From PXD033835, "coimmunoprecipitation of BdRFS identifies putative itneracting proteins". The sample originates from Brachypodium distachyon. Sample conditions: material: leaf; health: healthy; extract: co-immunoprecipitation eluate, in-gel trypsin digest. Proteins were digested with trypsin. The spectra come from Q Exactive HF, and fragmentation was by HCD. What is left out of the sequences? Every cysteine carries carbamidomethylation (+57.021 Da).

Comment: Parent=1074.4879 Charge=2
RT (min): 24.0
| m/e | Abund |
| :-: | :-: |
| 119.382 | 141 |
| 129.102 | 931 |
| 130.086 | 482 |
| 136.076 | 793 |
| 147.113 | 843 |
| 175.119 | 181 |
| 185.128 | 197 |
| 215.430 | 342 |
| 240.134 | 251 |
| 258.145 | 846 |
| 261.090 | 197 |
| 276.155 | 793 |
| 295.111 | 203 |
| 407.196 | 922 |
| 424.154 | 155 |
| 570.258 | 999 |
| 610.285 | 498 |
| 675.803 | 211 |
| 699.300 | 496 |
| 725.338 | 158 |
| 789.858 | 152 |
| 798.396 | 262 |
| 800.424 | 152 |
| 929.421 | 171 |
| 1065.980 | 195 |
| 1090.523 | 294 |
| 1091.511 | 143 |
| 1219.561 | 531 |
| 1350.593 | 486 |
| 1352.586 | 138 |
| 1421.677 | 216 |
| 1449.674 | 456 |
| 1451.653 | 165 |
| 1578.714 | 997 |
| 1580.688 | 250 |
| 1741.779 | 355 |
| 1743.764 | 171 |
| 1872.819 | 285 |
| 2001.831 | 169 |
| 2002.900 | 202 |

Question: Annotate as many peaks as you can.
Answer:
129.102 y1-H2O
130.086 y1-NH3
136.076 immonium Y
147.113 y1
185.128 b2
258.145 y2-H2O
261.090 internal-EM
276.155 y2
295.111 internal-YM
407.196 y3
424.154 internal-EYM
570.258 y4
610.285 b10²⁺
675.803 b11²⁺
699.300 y5
725.338 b12²⁺
789.858 b13²⁺
929.421 y7
1065.980 precursor-NH3²⁺
1090.523 b9
1219.561 b10
1350.593 b11
1421.677 a12
1449.674 b12
1578.714 b13
1741.779 b14
1872.819 b15
2001.831 b16

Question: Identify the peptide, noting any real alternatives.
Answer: LAEQAERYEEMVEYMEK
Conf.: near certain

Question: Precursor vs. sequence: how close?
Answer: The computed m/z is 1074.4848; the error is therefore +2.9 ppm.

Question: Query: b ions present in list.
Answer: b2, b9, b10, b11, b12, b13, b14, b15 and b16.

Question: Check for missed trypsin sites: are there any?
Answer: Uncut after R7; total 1.